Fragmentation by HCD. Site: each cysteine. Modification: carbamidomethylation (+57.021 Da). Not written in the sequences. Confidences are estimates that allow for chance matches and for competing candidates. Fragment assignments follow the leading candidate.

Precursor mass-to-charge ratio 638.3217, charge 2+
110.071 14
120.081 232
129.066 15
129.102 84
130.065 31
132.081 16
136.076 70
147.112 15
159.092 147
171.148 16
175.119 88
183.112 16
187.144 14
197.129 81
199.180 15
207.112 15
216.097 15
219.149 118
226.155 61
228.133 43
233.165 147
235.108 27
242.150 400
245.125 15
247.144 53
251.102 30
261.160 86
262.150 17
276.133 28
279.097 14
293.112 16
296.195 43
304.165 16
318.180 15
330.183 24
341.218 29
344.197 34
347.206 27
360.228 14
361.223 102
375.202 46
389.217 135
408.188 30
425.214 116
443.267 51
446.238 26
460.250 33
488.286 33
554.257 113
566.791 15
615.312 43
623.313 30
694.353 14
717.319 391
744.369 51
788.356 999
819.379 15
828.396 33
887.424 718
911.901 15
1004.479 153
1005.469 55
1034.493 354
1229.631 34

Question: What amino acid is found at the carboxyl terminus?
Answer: Arginine (R)

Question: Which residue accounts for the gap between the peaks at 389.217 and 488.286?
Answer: Gap of 99.069 observed, consistent with residue mass 99.068 for valine (V).

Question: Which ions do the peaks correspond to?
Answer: immonium F = 120.081, b2+ = 129.066, immonium Y = 136.076, y1+ = 175.119, internal AY-CO = 207.112, internal FV-CO = 219.149, internal LF-CO = 233.165, internal AY = 235.108, b3+ = 242.150, y2-NH3+ = 245.125, internal FV = 247.144, internal YS = 251.102, internal LF = 261.160, y2+ = 262.150, internal YE = 293.112, internal FVA = 318.180, internal LFV = 360.228, a4+ = 361.223, b4+ = 389.217, y3-NH3+ = 408.188, y3+ = 425.214, b5+ = 488.286, y4+ = 554.257, y5+ = 717.319, y6+ = 788.356, y7+ = 887.424, y8+ = 1034.493

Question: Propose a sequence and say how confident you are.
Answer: GALFVAYEYSR
Conf.: 0.99

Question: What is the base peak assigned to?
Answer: What appears at m/z 788.356 is y6+, namely the last 6 residues (AYEYSR), charge 1+.